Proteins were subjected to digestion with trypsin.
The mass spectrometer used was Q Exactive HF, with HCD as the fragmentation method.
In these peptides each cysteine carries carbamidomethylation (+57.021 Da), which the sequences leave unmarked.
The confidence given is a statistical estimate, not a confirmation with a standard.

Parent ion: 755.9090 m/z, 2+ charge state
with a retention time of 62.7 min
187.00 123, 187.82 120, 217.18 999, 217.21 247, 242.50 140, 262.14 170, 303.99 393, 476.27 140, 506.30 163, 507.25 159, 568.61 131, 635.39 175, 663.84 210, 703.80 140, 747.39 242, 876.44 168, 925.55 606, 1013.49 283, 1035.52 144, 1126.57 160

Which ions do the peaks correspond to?
ion	m/z
y2	262.14
y4	476.27
y7	747.39
y8	876.44
y9	1013.49
y9++	507.25
y10	1126.57
y12++	663.84
b6	635.39

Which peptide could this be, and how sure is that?
LASLLHEGVDTLDK (99%)

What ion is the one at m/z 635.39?
m/z 635.39 is assigned as b6, that is, the first 6 residues (LASLLH), charge 1+.

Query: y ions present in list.
y2, y4, y7, y8, y9, y10 and y12.

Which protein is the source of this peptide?
Long-chain-fatty-acid--CoA ligase 3b isoform X1 (acsl3b, A0AC58GXG5), residues 68 to 81.